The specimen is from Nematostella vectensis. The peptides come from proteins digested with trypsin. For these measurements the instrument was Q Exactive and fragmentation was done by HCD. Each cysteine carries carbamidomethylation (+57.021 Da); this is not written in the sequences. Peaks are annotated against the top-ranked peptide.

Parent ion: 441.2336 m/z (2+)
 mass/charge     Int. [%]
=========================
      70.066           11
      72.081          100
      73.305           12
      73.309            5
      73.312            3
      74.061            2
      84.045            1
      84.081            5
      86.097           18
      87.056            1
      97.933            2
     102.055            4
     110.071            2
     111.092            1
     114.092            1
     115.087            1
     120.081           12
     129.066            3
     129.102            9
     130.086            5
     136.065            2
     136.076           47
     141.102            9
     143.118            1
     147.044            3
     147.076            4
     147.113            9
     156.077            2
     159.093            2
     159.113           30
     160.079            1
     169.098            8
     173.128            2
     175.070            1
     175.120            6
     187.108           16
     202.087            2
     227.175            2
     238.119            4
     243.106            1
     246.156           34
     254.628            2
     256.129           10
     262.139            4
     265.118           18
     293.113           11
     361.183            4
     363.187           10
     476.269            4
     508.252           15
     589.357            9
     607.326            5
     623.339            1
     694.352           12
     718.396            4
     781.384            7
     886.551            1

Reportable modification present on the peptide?
Modifications to report: none.

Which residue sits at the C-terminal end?
K = lysine.

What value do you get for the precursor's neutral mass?
Take the m/z, subtract 1.00728, multiply what remains by 2, and you get 880.453 Da.

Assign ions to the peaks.
147.113 y1 +K, 262.139 y2 +D, 363.187 y3 +T, 476.269 y4 +I, 589.357 y5 +I, 718.396 y6 +E, 293.113 b2 +YE, 129.102 y1-H2O, 130.086 y1-NH3, 265.118 a2, 74.061 T immonium, 84.045 E-H2O immonium, 84.081 K-NH3 immonium, 86.097 L/I immonium, 102.055 E immonium, 136.076 Y immonium

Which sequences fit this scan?
YEIITDK (prob. 99%)